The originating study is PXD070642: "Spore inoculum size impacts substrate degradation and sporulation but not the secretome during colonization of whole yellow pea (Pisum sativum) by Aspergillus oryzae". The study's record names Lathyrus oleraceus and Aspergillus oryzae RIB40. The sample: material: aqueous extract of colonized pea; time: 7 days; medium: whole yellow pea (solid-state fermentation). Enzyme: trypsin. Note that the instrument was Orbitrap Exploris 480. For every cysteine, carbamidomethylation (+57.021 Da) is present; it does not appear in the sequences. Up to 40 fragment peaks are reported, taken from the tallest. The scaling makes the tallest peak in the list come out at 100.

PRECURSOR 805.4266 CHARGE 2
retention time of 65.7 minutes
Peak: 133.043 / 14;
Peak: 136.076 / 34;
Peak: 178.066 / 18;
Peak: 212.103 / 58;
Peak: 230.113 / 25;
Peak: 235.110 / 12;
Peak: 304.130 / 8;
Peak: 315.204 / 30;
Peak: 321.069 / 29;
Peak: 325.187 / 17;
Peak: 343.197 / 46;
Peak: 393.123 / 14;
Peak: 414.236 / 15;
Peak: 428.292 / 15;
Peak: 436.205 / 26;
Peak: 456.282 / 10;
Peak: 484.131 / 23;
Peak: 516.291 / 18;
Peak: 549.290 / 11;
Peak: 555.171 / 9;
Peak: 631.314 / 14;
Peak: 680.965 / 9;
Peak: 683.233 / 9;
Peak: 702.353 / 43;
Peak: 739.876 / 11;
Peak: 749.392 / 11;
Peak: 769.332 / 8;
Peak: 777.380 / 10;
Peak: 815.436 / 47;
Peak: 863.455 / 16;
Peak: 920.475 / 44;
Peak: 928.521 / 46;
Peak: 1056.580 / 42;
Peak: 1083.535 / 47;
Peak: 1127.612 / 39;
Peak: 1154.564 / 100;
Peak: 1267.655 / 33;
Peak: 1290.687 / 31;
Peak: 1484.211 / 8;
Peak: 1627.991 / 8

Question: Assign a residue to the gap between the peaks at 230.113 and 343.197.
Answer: They sit 113.084 apart, and that matches leucine or isoleucine (L/I) (residue mass 113.084).

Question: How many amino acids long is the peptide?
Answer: The peptide has 16 residues.

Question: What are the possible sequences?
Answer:
1. ASALIAYGNSLISSDK, probability 99%

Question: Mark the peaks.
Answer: 136.08 [Imm-Y] | 212.10 [b3-H2O] | 230.11 [b3] | 235.11 [int AY] | 315.20 [a4] | 325.19 [b4-H2O] | 343.20 [b4] | 436.21 [y4] | 456.28 [b5] | 549.29 [y5] | 749.39 [y7] | 863.46 [y8] | 920.48 [y9] | 1083.54 [y10] | 1154.56 [y11] | 1267.66 [y12]

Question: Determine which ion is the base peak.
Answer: Peak m/z 1154.564 -> y11: the last 11 residues (AYGNSLISSDK), charge 1+.